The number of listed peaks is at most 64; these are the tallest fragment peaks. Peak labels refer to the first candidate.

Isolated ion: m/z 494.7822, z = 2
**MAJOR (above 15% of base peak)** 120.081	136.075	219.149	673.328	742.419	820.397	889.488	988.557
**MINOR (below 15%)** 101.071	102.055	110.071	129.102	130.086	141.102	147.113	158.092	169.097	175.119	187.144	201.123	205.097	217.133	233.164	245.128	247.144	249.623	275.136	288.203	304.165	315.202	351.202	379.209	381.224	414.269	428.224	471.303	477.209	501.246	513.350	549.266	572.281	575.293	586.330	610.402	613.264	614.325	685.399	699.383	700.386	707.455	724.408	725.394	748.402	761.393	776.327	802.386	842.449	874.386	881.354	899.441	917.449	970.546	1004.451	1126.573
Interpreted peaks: 147.113 y1+, 315.202 y3+, 471.303 y4+, 586.330 y5+, 685.399 y6+, 742.419 y7+, 889.488 y8+, 247.144 b2+, 304.165 b3+, 842.449 b8+, 129.102 y1-H2O+, 130.086 y1-NH3+, 201.123 y2-NH3+, 724.408 y7-H2O+, 725.394 y7-NH3+, 219.149 a2+, 988.557 prec+, 141.102 int. PA-CO, 169.097 int. PA, 205.097 int. FG, 428.224 int. GVDR, 120.081 immonium F
Leading candidate: VFGVDRPAK (99%)
Intensity explained: 64%
Cleavages seen: 7 of 8
Neutral mass: 987.550 Da
Residues the ladder does not order: P7-A8

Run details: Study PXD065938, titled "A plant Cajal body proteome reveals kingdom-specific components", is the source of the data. This sample is of Nicotiana benthamiana origin. Sample conditions: material: leaf nuclear fractions and isolated Cajal bodies; extract: fluorescence-activated sorted nuclei and particles, crosslink reversed; method: label-free, Orbitrap Exploris 480, top20 HCD; pooled peak list. Proteolysis: trypsin. Where isotope peaks gave a fragment's charge, it was converted to its singly charged m/z.